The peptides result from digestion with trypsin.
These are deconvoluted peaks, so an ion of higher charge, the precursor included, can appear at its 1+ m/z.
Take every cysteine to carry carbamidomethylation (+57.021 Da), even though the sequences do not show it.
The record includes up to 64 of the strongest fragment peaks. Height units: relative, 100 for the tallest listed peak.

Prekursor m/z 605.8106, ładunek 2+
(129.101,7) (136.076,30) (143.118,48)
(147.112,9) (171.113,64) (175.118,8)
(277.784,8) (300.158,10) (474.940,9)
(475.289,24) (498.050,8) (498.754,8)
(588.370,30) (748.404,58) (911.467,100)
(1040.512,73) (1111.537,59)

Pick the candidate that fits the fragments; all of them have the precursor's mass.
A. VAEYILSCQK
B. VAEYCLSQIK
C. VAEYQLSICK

B.

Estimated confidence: 0.99
Fragment assignments: 911.467 (y7) | 1040.512 (y8) | 171.113 (b2) | 1111.537 (y9) | 748.404 (y6) | 143.118 (a2) | 588.370 (y5) | 136.076 (immonium Y) | 475.289 (y4) | 300.158 (b3) | 147.112 (y1) | 129.101 (y1-H2O)